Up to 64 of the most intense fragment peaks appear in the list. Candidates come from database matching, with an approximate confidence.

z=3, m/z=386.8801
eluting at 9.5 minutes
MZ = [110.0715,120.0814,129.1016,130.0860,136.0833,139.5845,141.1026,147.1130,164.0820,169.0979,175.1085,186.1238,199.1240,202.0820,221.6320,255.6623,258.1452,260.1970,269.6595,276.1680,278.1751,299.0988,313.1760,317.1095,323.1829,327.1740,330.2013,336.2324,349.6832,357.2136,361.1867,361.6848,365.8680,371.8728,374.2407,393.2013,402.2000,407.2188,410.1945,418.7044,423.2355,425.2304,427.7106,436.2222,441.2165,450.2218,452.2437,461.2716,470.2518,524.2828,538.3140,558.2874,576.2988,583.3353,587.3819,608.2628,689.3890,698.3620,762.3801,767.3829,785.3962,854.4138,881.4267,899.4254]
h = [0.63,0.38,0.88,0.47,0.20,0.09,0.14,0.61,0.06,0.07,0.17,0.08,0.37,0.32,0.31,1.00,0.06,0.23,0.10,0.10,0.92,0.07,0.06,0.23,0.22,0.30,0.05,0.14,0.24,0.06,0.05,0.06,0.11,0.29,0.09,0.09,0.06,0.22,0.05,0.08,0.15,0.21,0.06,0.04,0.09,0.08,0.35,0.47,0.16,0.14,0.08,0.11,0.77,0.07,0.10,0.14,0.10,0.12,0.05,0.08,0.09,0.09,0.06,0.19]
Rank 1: HK(cam)FLDSNIK
Confidence: 40%
Competing matches: H(cam)KFLDSNIK [30%]; (cam)-HKFLDSNIK [5%]
Marked peaks (first sequence): imm H = 110.0715, imm F = 120.0814, y1-H2O = 129.1016, y1-NH3 = 130.0860, y1 = 147.1130, internal SN = 202.0820, y2 = 260.1970, internal DSN-H2O = 299.0988, internal DSN = 317.1095, b2 = 323.1829, b5++ = 349.6832, y3-NH3 = 357.2136, y3 = 374.2407, b6++ = 393.2013, b7-H2O++ = 441.2165, b7++ = 450.2218, b3-H2O = 452.2437, y4 = 461.2716, b3 = 470.2518, y5-H2O = 558.2874, y5 = 576.2988, b4 = 583.3353, y6 = 689.3890, b5 = 698.3620, b6-H2O = 767.3829, b6 = 785.3962, b7-H2O = 881.4267

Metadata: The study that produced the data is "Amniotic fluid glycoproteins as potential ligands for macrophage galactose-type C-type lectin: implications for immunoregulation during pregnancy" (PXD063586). This sample is of Homo sapiens origin. The sample: material: amniotic fluid. Protease used: trypsin. Tandem mass spectra were obtained on Orbitrap Exploris 480.